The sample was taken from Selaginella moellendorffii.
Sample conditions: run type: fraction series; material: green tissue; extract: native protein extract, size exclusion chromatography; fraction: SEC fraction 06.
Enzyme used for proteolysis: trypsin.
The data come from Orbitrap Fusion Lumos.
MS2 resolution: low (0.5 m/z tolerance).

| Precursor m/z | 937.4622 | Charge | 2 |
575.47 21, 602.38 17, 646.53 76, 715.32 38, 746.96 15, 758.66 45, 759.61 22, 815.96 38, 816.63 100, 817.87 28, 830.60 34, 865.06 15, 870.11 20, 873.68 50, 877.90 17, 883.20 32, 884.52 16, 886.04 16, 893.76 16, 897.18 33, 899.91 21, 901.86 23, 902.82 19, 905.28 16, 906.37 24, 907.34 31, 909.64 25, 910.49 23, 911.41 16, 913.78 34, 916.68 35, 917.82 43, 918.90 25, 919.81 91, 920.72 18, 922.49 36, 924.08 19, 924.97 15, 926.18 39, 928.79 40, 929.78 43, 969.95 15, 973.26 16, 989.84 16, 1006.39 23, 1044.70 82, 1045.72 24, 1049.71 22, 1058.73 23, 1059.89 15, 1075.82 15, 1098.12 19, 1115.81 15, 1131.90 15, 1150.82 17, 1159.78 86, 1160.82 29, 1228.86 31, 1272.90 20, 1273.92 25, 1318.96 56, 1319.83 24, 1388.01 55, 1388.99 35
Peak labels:
- y8, 816.63
- y11, 1159.78
- y10, 1044.70
- y6, 646.53
- y13, 1388.01
- y16²⁺, 873.68
- y14²⁺, 758.66
- y9, 929.78
- p-H2O²⁺, 928.79
- b7, 715.32
- y13+i, 1388.99
- b8, 830.60
- b12, 1228.86
- y11+i, 1160.82
- y10+i, 1045.72
- b10, 1058.73
- y5, 575.47
- y12, 1272.90
- b6, 602.38
- b10+i, 1059.89
- b11, 1115.81
Best candidate: GADDKDIDDLGIATGLER (prob. 99%)
Molecular formula: C77H128N22O32; Calculated monoisotopic mass: 1872.9065 Da; Error: +1.8 ppm; Share of listed intensity explained: 45%; Bond coverage: 11 of 17; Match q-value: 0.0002; Protein: Cytochrome c oxidase subunit Vb (SELMODRAFT_418496, D8S5W6); Species: Selaginella moellendorffii